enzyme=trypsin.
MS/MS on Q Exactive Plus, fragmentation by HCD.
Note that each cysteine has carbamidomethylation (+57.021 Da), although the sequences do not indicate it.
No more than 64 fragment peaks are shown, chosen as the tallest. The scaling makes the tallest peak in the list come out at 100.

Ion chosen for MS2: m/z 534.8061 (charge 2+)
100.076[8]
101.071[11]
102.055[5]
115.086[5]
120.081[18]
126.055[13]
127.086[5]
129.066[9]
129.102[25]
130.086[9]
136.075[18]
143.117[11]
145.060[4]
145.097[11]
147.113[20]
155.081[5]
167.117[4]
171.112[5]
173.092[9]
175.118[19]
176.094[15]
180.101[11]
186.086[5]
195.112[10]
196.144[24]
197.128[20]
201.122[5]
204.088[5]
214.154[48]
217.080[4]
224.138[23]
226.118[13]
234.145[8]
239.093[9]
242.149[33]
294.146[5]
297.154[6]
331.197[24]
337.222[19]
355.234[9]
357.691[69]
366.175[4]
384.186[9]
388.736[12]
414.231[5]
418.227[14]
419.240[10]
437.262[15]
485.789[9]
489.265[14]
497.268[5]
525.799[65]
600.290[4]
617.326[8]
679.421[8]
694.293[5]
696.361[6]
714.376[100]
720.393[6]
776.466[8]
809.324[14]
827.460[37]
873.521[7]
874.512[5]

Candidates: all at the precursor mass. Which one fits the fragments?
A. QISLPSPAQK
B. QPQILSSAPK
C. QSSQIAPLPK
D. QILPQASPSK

It is D, QILPQASPSK. Match counts for b and y ions: 4 for A, 3 for B, 1 for C and 12 for D.

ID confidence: 0.99
Ion assignments: 714.376 (y7+), 357.691 (y7++), 525.799 (precursor-H2O++), 214.154 (a2+), 827.460 (y8+), 242.149 (b2+), 129.102 (y1-H2O+), 331.197 (y3+), 224.138 (b2-H2O+), 147.113 (y1+), 337.222 (b3-H2O+), 489.265 (y5+), 418.227 (y4+), 226.118 (int. PQ), 101.071 (a1+), 355.234 (b3+), 384.186 (int. PQAS), 130.086 (y1-NH3+), 617.326 (y6+), 234.145 (y2+), 696.361 (y7-H2O+), 297.154 (int. PQA), 414.231 (y8++)